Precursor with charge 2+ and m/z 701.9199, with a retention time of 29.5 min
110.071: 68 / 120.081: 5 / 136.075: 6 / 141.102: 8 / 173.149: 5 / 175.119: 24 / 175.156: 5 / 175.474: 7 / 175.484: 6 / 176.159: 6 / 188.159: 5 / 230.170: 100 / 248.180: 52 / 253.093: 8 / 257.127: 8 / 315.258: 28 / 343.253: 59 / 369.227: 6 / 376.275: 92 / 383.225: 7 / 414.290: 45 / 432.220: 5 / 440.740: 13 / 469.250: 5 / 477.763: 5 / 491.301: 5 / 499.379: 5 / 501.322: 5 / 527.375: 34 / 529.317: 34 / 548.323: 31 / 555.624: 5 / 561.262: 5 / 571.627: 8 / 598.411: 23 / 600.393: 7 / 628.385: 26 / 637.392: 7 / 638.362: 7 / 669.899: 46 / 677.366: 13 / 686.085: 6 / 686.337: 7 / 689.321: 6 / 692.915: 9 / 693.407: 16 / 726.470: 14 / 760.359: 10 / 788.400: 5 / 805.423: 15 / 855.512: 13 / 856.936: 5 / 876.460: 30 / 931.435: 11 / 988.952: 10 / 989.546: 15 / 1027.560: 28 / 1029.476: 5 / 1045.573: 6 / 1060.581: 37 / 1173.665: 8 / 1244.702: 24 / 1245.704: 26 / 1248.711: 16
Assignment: (tmt)-IALAQEGDK(tmt)
Confidence: very high
Calculated mass: 1401.8233 Da
Bonds covered: 8 of 8
Protein match: Elongation factor Ts (tsf, A0A6P1ZKE4)
Organism: Oceanidesulfovibrio marinus
Neutral mass: 1401.825 Da
Residues the ladder does not order: none
Ions assigned: 230.170 (tag ion), 376.275 (y1+), 343.253 (b1+), 414.290 (b2+), 1060.581 (y8+), 527.375 (b3+), 548.323 (y3+), 876.460 (y6+), 1027.560 (b8+), 315.258 (a1+), 598.411 (b4+), 693.407 (precursor-NH3++), 805.423 (y5+), 989.546 (y7+), 726.470 (b5+), 855.512 (b6+), 677.366 (y4+), 692.915 (precursor-H2O++), 491.301 (y2+), 499.379 (a3+), 788.400 (y5-NH3+)

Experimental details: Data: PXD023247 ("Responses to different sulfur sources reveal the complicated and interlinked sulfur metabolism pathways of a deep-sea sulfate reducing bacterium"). The sample originates from Oceanidesulfovibrio marinus. Conditions of this sample: run type: fraction series; strain: CS1; material: cells. Digestion was done with trypsin. How were the spectra acquired? On Q Exactive Plus, using HCD.